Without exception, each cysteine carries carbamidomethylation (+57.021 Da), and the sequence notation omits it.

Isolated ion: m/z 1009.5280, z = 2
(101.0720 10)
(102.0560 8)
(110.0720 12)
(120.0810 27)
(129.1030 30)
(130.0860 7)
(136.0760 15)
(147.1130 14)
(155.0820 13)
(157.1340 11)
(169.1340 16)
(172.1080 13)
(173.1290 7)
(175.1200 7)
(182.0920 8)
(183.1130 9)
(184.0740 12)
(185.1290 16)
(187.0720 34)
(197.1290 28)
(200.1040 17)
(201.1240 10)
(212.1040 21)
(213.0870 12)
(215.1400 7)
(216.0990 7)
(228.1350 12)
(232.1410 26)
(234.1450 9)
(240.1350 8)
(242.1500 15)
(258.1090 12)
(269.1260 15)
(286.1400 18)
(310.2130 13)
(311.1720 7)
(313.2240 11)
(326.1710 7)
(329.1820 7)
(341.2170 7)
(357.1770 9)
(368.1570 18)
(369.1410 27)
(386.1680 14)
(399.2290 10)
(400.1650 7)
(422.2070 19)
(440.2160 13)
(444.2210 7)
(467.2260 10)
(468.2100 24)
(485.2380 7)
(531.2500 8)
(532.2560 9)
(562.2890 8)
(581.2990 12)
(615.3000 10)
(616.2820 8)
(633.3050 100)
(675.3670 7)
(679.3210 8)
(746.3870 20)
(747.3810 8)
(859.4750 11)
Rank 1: QAGEVLYADVLLLPNGMSK
ID confidence: 0.90
Mods: none
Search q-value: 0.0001
Taxon: Neurospora crassa
Order not fixed by the main ion series: Q1-A2, G3-E4, L6-L11, P14-N15, G16-M17
Ion assignments: a(1) 101.0720, E immonium 102.0560, y(1)-H2O 129.1030, y(1)-NH3 130.0860, Y immonium 136.0760, y(1) 147.1130, a(2) 172.1080, b(2)-H2O 182.0920, internal GE 187.0720, b(2) 200.1040, internal PN 212.1040, y(2) 234.1450, internal AGE 258.1090, internal PNG 269.1260, internal GEV 286.1400, internal AGEV 357.1770, b(4)-H2O 368.1570, b(4)-NH3 369.1410, b(4) 386.1680, internal PNGM 400.1650, y(4) 422.2070, b(5)-H2O 467.2260, b(5)-NH3 468.2100, b(5) 485.2380, b(6)-NH3 581.2990, y(6)-H2O 615.3000, y(6)-NH3 616.2820, y(6) 633.3050, y(7) 746.3870, y(8) 859.4750

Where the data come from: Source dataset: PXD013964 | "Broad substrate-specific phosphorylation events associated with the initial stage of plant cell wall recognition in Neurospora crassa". Organism(s): Neurospora crassa. Proteins were digested with trypsin. The instrument in this experiment was Q Exactive.